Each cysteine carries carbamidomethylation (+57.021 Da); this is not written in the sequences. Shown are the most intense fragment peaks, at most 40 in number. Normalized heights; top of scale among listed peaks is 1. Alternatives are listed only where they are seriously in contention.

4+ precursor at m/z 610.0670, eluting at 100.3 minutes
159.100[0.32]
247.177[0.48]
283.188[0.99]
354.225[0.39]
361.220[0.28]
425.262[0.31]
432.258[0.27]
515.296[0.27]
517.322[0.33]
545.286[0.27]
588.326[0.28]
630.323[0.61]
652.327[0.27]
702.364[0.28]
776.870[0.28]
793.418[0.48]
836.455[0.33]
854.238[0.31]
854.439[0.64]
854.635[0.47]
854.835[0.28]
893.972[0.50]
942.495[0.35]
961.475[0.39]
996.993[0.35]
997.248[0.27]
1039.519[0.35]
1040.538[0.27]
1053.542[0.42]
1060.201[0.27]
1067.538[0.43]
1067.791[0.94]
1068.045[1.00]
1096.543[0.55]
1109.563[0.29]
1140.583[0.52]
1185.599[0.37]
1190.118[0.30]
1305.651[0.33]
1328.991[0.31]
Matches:
- TKNRLQQELDDLTVDLDHQR | probable
Modified residues: none
Calculated mass: 2436.2357 Da
Precursor error: +1.3 ppm
Share of listed intensity explained: 28%
Protein match: Myosin-10 (MYH10, P35580)
Explained peaks:
159.100,z1+
652.327,z5+
776.870,z13++
961.475,z16++
1039.519,z17++
1096.543,z18++
247.177,c2+
361.220,c3+
517.322,c4+
836.455,c14++
893.972,c15++
1140.583,c19++

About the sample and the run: The sample derives from Homo sapiens. The digest was prepared with trypsin. Precursors were fragmented using ETD; instrument: Orbitrap Fusion Lumos.